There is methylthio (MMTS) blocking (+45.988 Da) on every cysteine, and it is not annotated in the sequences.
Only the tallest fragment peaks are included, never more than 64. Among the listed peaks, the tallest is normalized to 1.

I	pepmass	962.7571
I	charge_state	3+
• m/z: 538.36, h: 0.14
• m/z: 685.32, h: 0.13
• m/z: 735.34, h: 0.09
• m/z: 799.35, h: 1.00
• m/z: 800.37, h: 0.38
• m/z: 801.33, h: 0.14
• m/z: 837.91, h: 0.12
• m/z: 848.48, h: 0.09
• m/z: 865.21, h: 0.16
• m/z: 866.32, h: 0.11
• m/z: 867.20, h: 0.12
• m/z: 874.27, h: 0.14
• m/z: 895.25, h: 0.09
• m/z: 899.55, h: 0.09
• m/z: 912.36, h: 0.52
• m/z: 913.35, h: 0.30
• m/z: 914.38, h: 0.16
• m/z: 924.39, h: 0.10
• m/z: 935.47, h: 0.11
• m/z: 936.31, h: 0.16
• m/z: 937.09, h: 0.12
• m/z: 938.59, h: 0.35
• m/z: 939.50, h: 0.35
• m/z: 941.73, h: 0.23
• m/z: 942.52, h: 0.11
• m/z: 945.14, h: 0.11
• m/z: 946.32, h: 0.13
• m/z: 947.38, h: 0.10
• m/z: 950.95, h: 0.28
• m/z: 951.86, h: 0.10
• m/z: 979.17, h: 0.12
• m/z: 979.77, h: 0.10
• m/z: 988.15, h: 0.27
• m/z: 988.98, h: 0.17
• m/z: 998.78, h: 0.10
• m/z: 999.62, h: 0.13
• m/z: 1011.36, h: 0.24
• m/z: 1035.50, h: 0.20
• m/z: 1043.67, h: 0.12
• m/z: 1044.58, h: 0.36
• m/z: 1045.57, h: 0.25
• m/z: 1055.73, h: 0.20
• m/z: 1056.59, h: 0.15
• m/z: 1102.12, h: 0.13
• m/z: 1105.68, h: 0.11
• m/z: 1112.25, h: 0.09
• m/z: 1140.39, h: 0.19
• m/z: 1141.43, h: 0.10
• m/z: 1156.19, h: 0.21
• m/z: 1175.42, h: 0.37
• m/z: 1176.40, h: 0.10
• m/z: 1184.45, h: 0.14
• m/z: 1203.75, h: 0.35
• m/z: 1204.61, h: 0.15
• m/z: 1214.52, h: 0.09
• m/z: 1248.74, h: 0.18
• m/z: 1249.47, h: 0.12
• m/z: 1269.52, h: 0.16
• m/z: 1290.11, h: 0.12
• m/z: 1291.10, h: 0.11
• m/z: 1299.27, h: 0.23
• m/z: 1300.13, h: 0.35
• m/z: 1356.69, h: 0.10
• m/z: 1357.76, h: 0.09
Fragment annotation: 538.36 is y4+ | 685.32 is y5+ | 799.35 is y6+ | 800.37 is y6+ iso1 | 912.36 is y7+ | 913.35 is y7+ iso1 | 938.59 is b16++ | 988.15 is b17++ | 1011.36 is y8+ | 1044.58 is b18++ | 1140.39 is y9+ | 1141.43 is y9+ iso1 | 1175.42 is b20++ | 1214.52 is b10+ | 1248.74 is b21++ | 1269.52 is y10+ | 1299.27 is b22++ | 1356.69 is b23++
Top candidate: FYFGDKPLDMNASMEEVINM(ox)FTDR [probable]
Theoretical neutral mass: 2885.2710 Da
Precursor error: -7.5 ppm
Intensity explained: 43%
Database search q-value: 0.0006
Residues the ladder does not order: F1-M10, N11-M14

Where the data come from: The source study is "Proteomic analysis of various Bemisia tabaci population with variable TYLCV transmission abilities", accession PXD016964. The sample is from Bemisia tabaci. Protein cleavage by trypsin. The data come from LTQ Orbitrap Velos. Fragment tolerance: 0.5 m/z.